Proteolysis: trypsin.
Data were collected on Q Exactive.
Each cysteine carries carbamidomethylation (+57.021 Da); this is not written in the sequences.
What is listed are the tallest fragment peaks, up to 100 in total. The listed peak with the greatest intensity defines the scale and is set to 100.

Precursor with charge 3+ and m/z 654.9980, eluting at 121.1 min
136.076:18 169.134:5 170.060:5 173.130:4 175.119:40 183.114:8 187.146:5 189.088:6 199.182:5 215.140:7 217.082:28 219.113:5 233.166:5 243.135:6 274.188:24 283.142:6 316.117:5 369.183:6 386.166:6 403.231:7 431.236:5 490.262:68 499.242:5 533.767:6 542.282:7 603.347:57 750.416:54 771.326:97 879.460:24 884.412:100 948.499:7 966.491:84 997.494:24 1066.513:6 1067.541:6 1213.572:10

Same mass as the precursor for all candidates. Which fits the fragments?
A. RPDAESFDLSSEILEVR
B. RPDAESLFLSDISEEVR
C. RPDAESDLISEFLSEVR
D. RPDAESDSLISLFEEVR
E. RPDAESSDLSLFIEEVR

Final answer: C, RPDAESDLISEFLSEVR. Ion matches (b and y): 4 for A, 4 for B, 13 for C, 7 for D and 4 for E.

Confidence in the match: almost certain, 99%
Explained peaks: 175.119 is y1 | 189.088 is int ES-CO | 217.082 is int ES | 274.188 is y2 | 316.117 is int DAE | 386.166 is b7++ | 403.231 is y3 | 490.262 is y4 | 533.767 is b10-H2O++ | 603.347 is y5 | 750.416 is y6 | 771.326 is b7 | 879.460 is y7 | 884.412 is b8 | 966.491 is y8 | 997.494 is b9 | 1066.513 is b10-H2O | 1213.572 is b11